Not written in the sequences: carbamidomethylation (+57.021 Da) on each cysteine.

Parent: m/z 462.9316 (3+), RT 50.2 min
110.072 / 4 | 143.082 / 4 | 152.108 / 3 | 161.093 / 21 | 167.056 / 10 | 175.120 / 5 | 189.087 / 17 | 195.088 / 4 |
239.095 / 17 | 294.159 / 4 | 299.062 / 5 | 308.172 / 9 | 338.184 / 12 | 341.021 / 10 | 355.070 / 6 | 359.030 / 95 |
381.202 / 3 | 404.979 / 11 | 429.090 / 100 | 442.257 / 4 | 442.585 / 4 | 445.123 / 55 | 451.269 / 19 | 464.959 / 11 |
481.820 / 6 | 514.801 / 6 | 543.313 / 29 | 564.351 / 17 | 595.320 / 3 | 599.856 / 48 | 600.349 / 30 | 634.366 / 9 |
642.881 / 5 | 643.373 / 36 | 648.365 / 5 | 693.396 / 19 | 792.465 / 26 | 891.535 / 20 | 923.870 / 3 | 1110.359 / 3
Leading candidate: TSIGHVVQ[Deamidated]LLYR
Conf.: 99%
Mods: deamidation on Q8 | Molecular formula: C63H103N17O18 | Theoretical neutral mass: 1385.7667 Da | Precursor mass error: +4.5 ppm | Cleavages seen: 11 of 11
Peak labels: y10(2+) 599.856, y11(2+) 643.373, y9(2+) 543.313, y6 792.465, a2 161.093, y7 891.535, y3 451.269, y5 693.396, y4 564.351, b2 189.087, y2 338.184, internal IGH 308.172, y11-18(2+) 634.366, y8(2+) 514.801, y1 175.120, internal GH 195.088, internal GHV 294.159, immonium H 110.072, b6 595.320

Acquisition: Sample species: Homo sapiens. Protein cleavage by trypsin. Ions fragmented via HCD.